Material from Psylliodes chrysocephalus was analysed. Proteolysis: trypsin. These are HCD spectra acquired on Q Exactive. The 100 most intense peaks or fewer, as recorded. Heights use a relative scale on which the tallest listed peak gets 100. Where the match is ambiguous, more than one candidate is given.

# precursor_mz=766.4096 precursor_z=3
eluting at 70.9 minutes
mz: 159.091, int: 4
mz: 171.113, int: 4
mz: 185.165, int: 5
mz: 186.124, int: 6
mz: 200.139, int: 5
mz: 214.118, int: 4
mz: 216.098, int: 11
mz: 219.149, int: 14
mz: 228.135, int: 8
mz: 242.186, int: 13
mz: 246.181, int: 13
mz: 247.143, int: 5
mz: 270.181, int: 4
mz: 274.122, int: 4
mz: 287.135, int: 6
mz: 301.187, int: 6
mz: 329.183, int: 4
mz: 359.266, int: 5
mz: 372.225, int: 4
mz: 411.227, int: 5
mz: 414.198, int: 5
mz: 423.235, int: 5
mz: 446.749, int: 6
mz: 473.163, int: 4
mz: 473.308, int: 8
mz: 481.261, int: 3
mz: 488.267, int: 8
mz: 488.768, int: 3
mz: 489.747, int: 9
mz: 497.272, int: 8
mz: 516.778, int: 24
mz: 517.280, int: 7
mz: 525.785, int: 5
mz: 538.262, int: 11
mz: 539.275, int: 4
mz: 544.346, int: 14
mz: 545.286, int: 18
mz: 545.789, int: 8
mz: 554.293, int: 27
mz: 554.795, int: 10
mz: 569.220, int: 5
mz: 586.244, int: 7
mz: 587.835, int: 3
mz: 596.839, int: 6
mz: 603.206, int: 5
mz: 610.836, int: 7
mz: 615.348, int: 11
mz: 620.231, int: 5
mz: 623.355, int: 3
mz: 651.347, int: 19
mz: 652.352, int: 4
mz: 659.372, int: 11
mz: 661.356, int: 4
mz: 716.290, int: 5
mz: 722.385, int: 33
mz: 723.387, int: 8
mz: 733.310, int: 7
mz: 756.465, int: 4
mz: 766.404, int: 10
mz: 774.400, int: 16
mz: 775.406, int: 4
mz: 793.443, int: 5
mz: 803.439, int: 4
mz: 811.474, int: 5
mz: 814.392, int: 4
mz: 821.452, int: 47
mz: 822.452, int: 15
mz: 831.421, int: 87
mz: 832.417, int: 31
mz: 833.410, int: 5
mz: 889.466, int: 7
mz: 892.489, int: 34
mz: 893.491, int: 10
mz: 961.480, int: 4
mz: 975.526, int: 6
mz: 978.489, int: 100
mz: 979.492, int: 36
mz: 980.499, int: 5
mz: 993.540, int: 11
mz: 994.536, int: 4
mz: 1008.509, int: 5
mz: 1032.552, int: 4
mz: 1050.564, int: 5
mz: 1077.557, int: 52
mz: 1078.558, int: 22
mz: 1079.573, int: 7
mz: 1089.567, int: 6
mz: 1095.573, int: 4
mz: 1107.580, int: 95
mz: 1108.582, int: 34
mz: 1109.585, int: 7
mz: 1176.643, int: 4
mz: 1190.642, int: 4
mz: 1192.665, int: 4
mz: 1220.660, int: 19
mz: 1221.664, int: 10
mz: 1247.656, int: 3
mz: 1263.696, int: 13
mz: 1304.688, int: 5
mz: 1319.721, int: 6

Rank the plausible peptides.
ATLHDIAVATGGIVFGDDANIVK
How sure: 99%

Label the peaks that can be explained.
internal AV at 171.113 | internal NI-28 at 200.139 | internal TGG at 216.098 | internal VF-28 at 219.149 | internal NI at 228.135 | y2 at 246.181 | internal VF at 247.143 | internal GIV at 270.181 | internal ATGG at 287.135 | internal VATG at 329.183 | y3 at 359.266 | b8^2 at 411.227 | internal DANI at 414.198 | b4 at 423.235 | b9^2 at 446.749 | y4 at 473.308 | b10-18^2 at 488.267 | b10-18^2+i at 488.768 | y9^2 at 489.747 | b10^2 at 497.272 | b11-18^2 at 516.778 | b11-18^2+i at 517.280 | b11^2 at 525.785 | b5 at 538.262 | y5 at 544.346 | b12-18^2 at 545.286 | b12-18^2+i at 545.789 | b12^2 at 554.293 | b12^2+i at 554.795 | b13^2 at 610.836 | a6 at 623.355 | b6 at 651.347 | b6+i at 652.352 | y6 at 659.372 | b7 at 722.385 | b7+i at 723.387 | y7 at 774.400 | y7+i at 775.406 | b8-18 at 803.439 | y8-17 at 814.392 | b8 at 821.452 | b8+i at 822.452 | y8 at 831.421 | y8+i at 832.417 | b9 at 892.489 | b9+i at 893.491 | b10-18 at 975.526 | y9 at 978.489 | y9+i at 979.492 | y9+2i at 980.499 | b10 at 993.540 | b10+i at 994.536 | b11-18 at 1032.552 | b11 at 1050.564 | y10 at 1077.557 | y10+i at 1078.558 | b12-18 at 1089.567 | b12 at 1107.580 | b12+i at 1108.582 | b12+2i at 1109.585 | y11 at 1190.642 | a13 at 1192.665 | b13 at 1220.660 | b13+i at 1221.664 | y12 at 1247.656 | y13 at 1304.688 | b14 at 1319.721

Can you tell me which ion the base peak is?
m/z 978.489 is y9: the last 9 residues (FGDDANIVK), charge 1+.